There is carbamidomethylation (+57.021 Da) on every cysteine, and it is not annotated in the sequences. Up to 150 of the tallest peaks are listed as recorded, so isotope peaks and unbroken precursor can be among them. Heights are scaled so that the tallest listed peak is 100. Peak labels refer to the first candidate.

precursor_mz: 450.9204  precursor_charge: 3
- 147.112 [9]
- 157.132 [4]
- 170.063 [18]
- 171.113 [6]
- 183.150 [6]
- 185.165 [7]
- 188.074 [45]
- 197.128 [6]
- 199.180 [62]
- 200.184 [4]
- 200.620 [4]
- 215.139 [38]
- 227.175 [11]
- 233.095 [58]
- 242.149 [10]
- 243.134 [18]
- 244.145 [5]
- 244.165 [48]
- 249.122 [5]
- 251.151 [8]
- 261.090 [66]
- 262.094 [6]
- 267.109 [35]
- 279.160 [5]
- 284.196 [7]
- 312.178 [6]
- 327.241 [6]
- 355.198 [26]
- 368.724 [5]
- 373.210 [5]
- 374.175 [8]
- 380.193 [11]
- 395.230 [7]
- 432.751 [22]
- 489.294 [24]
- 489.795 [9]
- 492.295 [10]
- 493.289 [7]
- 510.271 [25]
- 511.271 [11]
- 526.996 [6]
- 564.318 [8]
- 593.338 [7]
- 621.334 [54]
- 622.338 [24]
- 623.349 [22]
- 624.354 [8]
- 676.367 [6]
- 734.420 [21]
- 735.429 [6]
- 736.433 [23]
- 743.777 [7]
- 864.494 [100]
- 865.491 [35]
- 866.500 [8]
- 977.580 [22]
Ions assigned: y1+ at 147.112; y2+ at 244.165; y3+ at 373.210; y4+ at 510.271; y5+ at 623.349; y5++ at 312.178; y6+ at 736.433; y6++ at 368.724; y8+ at 864.494; y8++ at 432.751; y9+ at 977.580; y9++ at 489.294; b2+ at 261.090; b3+ at 374.175; y3-H2O+ at 355.198; y7-H2O++ at 395.230; a2+ at 233.095; internal IG at 171.113; internal II-CO at 199.180; internal EI-CO at 215.139; internal II at 227.175; internal IGA at 242.149; internal EI at 243.134; internal LH at 251.151; internal HE at 267.109; internal IIG at 284.196; internal LHE at 380.193; internal II-CO M+1 at 200.184; b2+ M+1 at 262.094; y9++ M+1 at 489.795; y4+ M+1 at 511.271; y5+ M+1 at 624.354; y8+ M+1 at 865.491; y8+ M+2 at 866.500
Peptide candidates:
  MEIIGALLHEPK (0.99)
Modified residues: none | Molecular formula: C61H103N15O17S | Calculated mass: 1349.7377 Da | Precursor error: +1.2 ppm | Matched intensity: 74% | Bonds covered: 9 of 11

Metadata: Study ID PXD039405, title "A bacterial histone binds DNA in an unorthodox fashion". The digest was prepared with trypsin. The fragmentation method was HCD.